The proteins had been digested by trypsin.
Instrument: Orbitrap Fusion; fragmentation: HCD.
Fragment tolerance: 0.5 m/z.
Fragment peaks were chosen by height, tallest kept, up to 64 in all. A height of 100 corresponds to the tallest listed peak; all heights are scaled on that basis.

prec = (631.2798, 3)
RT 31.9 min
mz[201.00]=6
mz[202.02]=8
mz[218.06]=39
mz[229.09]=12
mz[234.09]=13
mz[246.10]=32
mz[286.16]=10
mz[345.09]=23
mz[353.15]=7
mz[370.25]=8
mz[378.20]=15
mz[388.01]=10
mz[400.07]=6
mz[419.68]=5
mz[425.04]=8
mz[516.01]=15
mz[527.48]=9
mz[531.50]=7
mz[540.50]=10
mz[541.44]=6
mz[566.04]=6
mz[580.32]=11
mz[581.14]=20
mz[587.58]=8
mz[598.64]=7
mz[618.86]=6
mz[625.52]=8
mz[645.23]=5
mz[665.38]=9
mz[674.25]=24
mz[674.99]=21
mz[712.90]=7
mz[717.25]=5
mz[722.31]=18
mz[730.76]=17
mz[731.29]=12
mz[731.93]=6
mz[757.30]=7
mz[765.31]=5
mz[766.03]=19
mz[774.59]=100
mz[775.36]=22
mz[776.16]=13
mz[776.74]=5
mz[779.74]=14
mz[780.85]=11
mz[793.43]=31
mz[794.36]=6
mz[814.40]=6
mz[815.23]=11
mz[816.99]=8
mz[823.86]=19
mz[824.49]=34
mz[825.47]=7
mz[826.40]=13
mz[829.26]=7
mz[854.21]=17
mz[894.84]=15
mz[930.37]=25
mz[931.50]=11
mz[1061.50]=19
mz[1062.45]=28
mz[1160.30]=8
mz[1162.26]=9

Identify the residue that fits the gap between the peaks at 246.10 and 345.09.
The gap amounts to 98.99; the matching residue is valine (V) at residue mass 99.07.

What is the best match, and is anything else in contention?
NMVSNGEVMHAGATDGSSK - very high, 99%

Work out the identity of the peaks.
218.06: a2
229.09: b2-NH3
234.09: y2
246.10: b2
345.09: b3
378.20: y4
531.50: y11++
581.14: y12++
625.52: parent-H2O+++
645.23: y13++
665.38: y7
674.25: y14++
722.31: y8
730.76: y15++
765.31: y16-H2O++
774.59: y16++
793.43: y9
794.36: y9 13C
814.40: b8-NH3
823.86: y17++
930.37: y10
931.50: y10 13C
1061.50: y11

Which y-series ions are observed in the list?
y2, y4, y7, y8, y9, y10, y11, y12, y13, y14, y15, y16 and y17.